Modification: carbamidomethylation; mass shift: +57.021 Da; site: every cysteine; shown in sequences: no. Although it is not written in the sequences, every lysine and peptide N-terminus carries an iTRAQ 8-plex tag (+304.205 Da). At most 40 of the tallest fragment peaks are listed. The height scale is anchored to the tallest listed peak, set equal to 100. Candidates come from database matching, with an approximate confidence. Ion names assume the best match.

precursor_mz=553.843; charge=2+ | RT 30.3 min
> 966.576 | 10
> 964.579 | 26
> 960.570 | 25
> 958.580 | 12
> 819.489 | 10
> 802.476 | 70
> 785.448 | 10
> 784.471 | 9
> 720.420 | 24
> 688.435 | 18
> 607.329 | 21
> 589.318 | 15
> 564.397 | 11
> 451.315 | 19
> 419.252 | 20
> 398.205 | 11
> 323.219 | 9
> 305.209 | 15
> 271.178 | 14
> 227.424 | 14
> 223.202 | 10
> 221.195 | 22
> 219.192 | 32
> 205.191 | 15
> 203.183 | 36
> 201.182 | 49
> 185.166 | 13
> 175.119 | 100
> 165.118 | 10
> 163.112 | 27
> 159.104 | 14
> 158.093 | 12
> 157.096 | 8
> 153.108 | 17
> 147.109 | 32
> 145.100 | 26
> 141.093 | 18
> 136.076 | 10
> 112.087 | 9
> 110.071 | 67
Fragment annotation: 175.119 y1 +R, 688.435 y6, 419.252 b1 +N, 607.329 b3 +ST, 720.420 b4 +I, 819.489 b5 +V, 158.093 y1-NH3, 271.178 y2-NH3, 112.087 immonium R-NH3
Sequences that fit:
1. NSTIVLR (0.95)
Modified residues: only the fixed ones
Formula: C41[13C]7H87N14[15N]O14
Cleavages seen: 5 of 6
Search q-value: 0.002
Neutral mass: 1105.671 Da
Residues whose order the peaks leave open: S2-T3

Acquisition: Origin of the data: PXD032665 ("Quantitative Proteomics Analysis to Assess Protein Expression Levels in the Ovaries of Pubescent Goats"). The sample material stems from Capra hircus. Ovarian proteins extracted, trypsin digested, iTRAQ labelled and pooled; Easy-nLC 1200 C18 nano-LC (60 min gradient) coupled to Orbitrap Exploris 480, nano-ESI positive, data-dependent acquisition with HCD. Conditions of this sample: strain: Anhui white goat; material: ovary; itraq mix: prepubertal and pubertal ovaries. Protease for the digest: trypsin.